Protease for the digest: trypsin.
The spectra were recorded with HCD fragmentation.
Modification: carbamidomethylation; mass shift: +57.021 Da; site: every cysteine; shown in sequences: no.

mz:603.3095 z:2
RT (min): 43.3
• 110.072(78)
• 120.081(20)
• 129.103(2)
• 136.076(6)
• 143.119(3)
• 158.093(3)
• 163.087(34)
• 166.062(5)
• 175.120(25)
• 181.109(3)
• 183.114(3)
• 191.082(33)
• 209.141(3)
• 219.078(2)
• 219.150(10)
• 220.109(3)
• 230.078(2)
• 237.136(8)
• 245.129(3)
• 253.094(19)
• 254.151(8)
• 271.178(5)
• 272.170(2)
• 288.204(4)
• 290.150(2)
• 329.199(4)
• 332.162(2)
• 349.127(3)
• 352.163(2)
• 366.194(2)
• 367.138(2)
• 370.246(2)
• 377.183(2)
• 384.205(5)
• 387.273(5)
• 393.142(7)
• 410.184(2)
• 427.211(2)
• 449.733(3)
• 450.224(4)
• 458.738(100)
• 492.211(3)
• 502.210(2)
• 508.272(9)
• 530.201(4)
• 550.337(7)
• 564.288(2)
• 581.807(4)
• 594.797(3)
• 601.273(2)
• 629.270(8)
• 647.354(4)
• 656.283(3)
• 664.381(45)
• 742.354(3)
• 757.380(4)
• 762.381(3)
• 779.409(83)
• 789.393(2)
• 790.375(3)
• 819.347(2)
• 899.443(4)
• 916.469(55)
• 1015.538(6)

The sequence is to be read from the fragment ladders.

The 2+ precursor at m/z 603.3095 corresponds to a neutral mass of 1204.604 Da.

The y series is read from the C-terminus and starts from water plus a proton (19.018):
y1 175.120: +156.102 = R
y2 288.204: +113.084 = L/I
y3 387.273: +99.069 = V
y4 550.337: +163.064 = Y
y5 664.381: +114.044 = N
y6 779.409: +115.028 = D
y7 916.469: +137.060 = H
y8 1015.538: +99.069 = V
MH+ minus the last y ion: 190.07 = F with the terminal +43.01

We read the b series from the N-terminus, starting from a proton (1.007):
b1 191.082: +190.075 = F with the terminal +43.01
b2 290.150: +99.068 = V
b3 427.211: +137.061 = H
b5 656.283: +229.072 = a gap, perhaps D + N
b6 819.347: +163.064 = Y
Mass difference, last b ion to MH+ minus H2O: 368.25 = an unresolved gap

For the matched peptide, (+43.01)-FVHDNYVIR, the calculated mass is 1204.599 Da. The steps do not tell L from I, so the letters chosen there are not shown by the ladders.

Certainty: secure
Ion assignments:
ion	m/z
immonium H	110.072
immonium F	120.081
immonium Y	136.076
y1-NH3	158.093
a1	163.087
y1	175.120
b1	191.082
int VH-CO	209.141
int DN	230.078
int VH	237.136
int HD	253.094
y2-NH3	271.178
y2	288.204
b2	290.150
int VHD	352.163
int HDN	367.138
y3-NH3	370.246
int NYV	377.183
y3	387.273
int DNY	393.142
b3	427.211
y7-H2O++	449.733
y7-NH3++	450.224
y7++	458.738
int DNYV	492.211
y8++	508.272
int HDNY	530.201
y4	550.337
p-NH3++	594.797
y5-NH3	647.354
b5	656.283
y5	664.381
y6-NH3	762.381
y6	779.409
b6	819.347
y7-NH3	899.443
y7	916.469
y8	1015.538